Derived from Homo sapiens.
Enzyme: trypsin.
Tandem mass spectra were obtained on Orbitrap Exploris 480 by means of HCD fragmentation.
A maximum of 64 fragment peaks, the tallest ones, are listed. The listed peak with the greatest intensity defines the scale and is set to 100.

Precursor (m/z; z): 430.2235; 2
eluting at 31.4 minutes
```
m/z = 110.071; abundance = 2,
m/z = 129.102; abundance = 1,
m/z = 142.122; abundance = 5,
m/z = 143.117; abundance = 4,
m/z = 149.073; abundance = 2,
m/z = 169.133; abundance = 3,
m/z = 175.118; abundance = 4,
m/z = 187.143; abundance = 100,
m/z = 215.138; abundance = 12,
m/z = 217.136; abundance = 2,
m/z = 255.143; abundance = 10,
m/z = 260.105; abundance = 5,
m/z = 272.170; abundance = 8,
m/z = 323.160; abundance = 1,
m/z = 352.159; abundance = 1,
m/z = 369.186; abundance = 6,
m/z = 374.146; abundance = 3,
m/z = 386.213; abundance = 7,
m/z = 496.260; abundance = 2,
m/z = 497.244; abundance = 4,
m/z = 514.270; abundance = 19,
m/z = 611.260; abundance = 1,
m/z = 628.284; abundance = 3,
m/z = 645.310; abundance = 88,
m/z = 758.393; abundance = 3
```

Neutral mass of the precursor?
That works out to 858.432 Da: (m/z − 1.00728) × 2.

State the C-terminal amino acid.
That is arginine (R).

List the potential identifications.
{"TIMQNPR": "99%"}

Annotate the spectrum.
175.118 y1; 187.143 a2; 215.138 b2; 255.143 y2-NH3; 260.105 MQ internal; 272.170 y2; 323.160 y5^2; 369.186 y3-NH3; 374.146 MQN internal; 386.213 y3; 496.260 y4-H2O; 497.244 y4-NH3; 514.270 y4; 628.284 y5-NH3; 645.310 y5; 758.393 y6